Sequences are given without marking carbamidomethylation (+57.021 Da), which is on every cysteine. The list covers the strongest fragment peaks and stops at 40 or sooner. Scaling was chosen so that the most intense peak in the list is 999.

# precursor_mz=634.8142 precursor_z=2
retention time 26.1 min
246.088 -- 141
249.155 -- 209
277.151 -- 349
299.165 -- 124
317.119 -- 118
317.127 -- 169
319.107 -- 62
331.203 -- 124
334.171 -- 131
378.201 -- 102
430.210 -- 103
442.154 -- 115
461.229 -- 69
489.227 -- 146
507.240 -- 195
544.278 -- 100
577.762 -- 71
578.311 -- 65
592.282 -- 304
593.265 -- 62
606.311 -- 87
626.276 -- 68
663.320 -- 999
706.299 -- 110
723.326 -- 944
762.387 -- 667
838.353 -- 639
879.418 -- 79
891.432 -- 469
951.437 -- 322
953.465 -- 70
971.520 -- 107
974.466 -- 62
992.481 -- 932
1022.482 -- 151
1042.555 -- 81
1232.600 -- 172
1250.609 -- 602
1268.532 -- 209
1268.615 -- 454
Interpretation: YLTEVACTGVR (0.99)
Modified residues: only the fixed ones; Calculated monoisotopic mass: 1267.6231 Da; Precursor error: -7.3 ppm; Intensity explained: 53%; Cleavages seen: 6 of 10; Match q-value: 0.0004; Measured neutral mass: 1267.614 Da; Order not shown by the fragments: Y1-L2, C7-T8, G9-R11
Fragment assignments:
* 663.320 = y6
* 992.481 = y9
* 762.387 = y7
* 891.432 = y8
* 1268.615 = precursor
* 277.151 = b2
* 592.282 = y5
* 249.155 = a2
* 507.240 = b4
* 489.227 = b4-H2O
* 331.203 = y3
* 378.201 = b3
* 544.278 = y10-H2O^2
* 606.311 = b5
* 578.311 = a5
* 319.107 = int(CTG)
* 974.466 = y9-H2O

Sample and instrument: Digestion protease: trypsin.